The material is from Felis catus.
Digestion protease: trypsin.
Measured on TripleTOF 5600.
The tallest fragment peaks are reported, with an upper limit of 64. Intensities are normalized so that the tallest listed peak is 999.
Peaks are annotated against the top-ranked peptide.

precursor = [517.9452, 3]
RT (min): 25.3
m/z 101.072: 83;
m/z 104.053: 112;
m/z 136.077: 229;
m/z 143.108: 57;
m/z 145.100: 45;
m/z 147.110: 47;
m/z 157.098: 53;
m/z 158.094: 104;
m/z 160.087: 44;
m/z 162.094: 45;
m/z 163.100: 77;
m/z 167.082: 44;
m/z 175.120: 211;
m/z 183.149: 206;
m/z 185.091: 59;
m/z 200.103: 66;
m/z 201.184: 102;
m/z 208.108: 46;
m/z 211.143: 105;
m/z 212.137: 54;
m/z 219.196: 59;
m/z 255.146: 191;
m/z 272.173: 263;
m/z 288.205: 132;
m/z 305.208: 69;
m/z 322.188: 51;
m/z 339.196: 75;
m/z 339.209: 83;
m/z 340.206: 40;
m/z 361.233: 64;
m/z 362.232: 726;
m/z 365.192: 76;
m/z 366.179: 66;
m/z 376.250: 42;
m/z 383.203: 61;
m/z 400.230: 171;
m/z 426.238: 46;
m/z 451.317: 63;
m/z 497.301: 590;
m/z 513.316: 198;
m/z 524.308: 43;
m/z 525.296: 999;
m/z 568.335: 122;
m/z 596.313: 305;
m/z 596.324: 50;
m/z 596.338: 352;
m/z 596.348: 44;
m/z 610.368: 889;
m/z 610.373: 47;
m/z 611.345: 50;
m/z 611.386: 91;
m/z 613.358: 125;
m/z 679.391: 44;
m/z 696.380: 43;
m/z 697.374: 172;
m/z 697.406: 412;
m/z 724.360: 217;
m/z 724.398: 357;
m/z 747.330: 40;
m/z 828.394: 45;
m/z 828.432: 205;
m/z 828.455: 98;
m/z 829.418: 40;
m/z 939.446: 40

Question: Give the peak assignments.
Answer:
y1	175.120
y2	272.173
y3	400.230
y4	513.316
y5	610.368
y6	697.406
y7	828.432
b1	362.232
b2	525.296
b3	596.338
b4	724.398
y1-NH3	158.094
y2-NH3	255.146
y3-NH3	383.203
y6-H2O	679.391
a2	497.301
a3	568.335
internal SP-CO	157.098
internal SP-H2O	167.082
internal PI-CO	183.149
internal SP	185.091
internal AQ	200.103
internal PI	211.143
internal SPIQ	426.238
Q immonium	101.072
M immonium	104.053
Y immonium	136.077

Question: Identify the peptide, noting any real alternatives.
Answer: [iTRAQ8plex]-GYAQMSPIQPR
Probability: 99%

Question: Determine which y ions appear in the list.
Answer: y1, y2, y3, y4, y5, y6 and y7.

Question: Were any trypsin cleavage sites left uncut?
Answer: No site was missed.

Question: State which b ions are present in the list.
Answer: b1, b2, b3 and b4.

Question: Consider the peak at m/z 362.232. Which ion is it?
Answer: The ion observed at m/z 362.232 is b1. It represents the first residue (G), charge 1+.